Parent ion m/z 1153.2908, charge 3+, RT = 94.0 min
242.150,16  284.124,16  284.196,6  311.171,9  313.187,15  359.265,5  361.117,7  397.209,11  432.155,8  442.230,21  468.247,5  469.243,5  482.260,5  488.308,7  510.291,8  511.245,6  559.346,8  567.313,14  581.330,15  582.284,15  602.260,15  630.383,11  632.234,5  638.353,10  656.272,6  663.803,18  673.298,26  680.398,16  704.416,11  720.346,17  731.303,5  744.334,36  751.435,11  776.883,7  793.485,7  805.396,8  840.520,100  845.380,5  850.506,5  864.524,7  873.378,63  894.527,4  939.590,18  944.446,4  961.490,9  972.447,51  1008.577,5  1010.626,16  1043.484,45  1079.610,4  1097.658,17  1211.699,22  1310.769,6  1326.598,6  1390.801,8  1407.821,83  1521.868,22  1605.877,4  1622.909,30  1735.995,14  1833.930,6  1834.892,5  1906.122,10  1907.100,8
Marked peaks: 359.265 y3 +VLK; 488.308 y4 +E; 559.346 y5 +A; 630.383 y6 +A; 840.520 y8 +PI; 939.590 y9 +V; 1010.626 y10 +A; 1097.658 y11 +S; 1211.699 y12 +N; 1310.769 y13 +V; 1407.821 y14 +P; 704.416 y14^2+; 1521.868 y15 +N; 1622.909 y16 +T; 1735.995 y17 +I; 242.150 b2 +[+57.0215]-AL; 313.187 b3 +A; 442.230 b4 +E; 602.260 b5 +C[+57.0215]; 673.298 b6 +A; 744.334 b7 +A; 873.378 b8 +E; 972.447 b9 +V; 1043.484 b10 +A; 1326.598 b13 +PDA; 1390.801 y14-17; 1605.877 y16-17; 845.380 a8; 944.446 a9; 284.124 int APD; 284.196 int LIG; 311.171 int NPV; 361.117 int AEC[+57.0215]; 397.209 int EVAP; 432.155 int AEC[+57.0215]A; 469.243 int PVNSA; 482.260 int PIAAE; 510.291 int PDALI; 567.313 int PDALIG; 581.330 int PIAAEV
Putative IDs:
1. [+57.0215]-ALAEC[+57.0215]AAEVAPDALIGIITNPVNSAVPIAAEVLK, 0.75
2. another sequence or form, 0.25
Observed mass: 3456.851 Da

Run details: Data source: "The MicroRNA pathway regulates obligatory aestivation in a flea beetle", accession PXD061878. The biological material was derived from Psylliodes chrysocephalus. Sample details: material: whole body, adult females (pool of 4). The proteins were cleaved with trypsin. Instrument: Q Exactive (fragmentation by HCD).